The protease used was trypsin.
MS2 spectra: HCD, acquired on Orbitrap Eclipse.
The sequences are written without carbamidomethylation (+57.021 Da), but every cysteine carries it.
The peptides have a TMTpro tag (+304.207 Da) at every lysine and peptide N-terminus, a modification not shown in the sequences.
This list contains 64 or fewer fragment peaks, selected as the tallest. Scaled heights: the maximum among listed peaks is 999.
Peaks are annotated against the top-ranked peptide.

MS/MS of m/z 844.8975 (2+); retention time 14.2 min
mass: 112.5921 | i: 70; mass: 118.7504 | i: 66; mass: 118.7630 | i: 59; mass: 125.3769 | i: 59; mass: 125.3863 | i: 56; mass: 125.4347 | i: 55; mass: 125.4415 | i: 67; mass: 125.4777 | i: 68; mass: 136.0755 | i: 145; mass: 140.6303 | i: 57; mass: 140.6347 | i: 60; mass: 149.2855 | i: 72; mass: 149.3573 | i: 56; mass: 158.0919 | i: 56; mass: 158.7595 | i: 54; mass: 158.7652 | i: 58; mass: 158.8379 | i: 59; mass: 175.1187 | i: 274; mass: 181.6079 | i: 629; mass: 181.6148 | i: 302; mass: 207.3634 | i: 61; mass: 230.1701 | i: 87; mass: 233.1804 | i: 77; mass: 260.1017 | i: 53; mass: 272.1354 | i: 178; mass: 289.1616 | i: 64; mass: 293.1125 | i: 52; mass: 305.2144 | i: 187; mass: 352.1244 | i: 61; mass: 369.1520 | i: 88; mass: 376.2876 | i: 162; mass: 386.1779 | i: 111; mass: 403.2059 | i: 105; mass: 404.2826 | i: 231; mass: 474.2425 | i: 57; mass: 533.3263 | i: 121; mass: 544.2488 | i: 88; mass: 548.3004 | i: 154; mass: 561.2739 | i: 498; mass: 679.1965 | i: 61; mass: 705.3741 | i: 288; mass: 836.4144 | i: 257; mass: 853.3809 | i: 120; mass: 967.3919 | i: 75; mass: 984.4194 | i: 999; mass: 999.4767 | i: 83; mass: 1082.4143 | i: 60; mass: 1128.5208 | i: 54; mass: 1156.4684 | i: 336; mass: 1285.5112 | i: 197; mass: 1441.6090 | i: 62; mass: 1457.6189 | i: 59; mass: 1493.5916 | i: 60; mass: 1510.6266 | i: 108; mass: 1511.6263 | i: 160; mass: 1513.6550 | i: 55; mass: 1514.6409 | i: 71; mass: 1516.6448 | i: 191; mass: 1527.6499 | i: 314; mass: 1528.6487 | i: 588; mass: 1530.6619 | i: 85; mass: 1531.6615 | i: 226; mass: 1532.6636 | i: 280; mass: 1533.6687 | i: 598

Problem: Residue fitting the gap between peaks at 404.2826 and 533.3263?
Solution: The step is 129.0437; glutamate (E) has residue mass 129.0426 and matches it.

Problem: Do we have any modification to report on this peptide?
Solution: None to report.

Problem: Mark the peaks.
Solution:
| m/z | ion |
|---|---|
| 136.0755 | imm. Y |
| 158.0919 | y1-NH3 |
| 175.1187 | y1 |
| 272.1354 | y2-NH3 |
| 289.1616 | y2 |
| 293.1125 | int. YE |
| 305.2144 | cleaved tag |
| 376.2876 | a1 |
| 386.1779 | y3-NH3 |
| 403.2059 | y3 |
| 404.2826 | b1 |
| 474.2425 | y4 |
| 533.3263 | b2 |
| 544.2488 | y5-NH3 |
| 561.2739 | y5 |
| 705.3741 | b4 |
| 836.4144 | b5 |
| 853.3809 | y7 |
| 967.3919 | y8-NH3 |
| 984.4194 | y8 |
| 999.4767 | b6 |
| 1082.4143 | y9-NH3 |
| 1128.5208 | b7 |
| 1156.4684 | y10 |
| 1285.5112 | y11 |

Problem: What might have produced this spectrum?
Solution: {"VEGDMYESANNR": "very high"}

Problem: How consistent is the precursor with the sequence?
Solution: Error in ppm: +0.5 (calculated m/z 844.8971).

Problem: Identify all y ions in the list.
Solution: y1, y2, y3, y4, y5, y7, y8, y10 and y11.